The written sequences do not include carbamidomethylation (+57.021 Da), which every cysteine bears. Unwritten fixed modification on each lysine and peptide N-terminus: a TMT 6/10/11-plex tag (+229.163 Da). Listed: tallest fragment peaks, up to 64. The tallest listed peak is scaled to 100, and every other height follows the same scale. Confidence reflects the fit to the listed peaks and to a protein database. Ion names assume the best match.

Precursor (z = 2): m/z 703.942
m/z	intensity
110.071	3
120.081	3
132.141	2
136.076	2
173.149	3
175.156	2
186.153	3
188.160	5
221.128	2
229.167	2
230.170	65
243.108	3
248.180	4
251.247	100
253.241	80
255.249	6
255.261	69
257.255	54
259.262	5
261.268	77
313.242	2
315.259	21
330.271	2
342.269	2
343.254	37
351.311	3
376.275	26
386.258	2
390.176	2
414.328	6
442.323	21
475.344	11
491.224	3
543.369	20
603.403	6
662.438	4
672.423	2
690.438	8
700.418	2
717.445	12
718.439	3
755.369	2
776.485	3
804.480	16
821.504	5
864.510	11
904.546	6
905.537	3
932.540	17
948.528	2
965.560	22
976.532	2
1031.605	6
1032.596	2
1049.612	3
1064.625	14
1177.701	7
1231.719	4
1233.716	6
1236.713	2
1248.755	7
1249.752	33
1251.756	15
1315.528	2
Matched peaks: 376.275 y(1) +K; 475.344 y(2) +V; 603.403 y(3) +Q; 717.445 y(4) +N; 864.510 y(5) +F; 965.560 y(6) +T; 1064.625 y(7) +V; 343.254 b(1) +L; 442.323 b(2) +V; 543.369 b(3) +T; 690.438 b(4) +F; 804.480 b(5) +N; 932.540 b(6) +Q; 1031.605 b(7) +V; 700.418 y(4)-NH3; 948.528 y(6)-NH3; 672.423 b(4)-H2O; 315.259 a(1); 414.328 a(2); 662.438 a(4); 776.485 a(5); 904.546 a(6); 390.176 internal FNQ; 491.224 internal TFNQ; 120.081 imm(F); 230.170 tag ion
Best candidate: LVTFNQVK
Confidence in the match: near certain, 99%
PTMs: only the fixed ones; Chemical formula: C60[13C]8H113N13[15N]2O16; Explained intensity: 39%; Cleavages seen: 7 of 7; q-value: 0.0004; Residues whose order the peaks leave open: none

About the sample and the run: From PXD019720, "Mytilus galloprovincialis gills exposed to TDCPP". The sample is from Mytilus galloprovincialis. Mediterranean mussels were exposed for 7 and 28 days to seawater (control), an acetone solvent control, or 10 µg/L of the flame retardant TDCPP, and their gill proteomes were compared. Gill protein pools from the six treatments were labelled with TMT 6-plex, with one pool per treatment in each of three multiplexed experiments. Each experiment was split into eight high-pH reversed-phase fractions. Sample details: run type: fraction series; material: gills; mixed conditions: control, solvent control (acetone) and TDCPP 10 µg/L at 7 and 28 days; extract: high pH reversed-phase peptide fraction; fraction: fraction 8. Digest: trypsin. Measurements were performed with LTQ Orbitrap Elite as the instrument.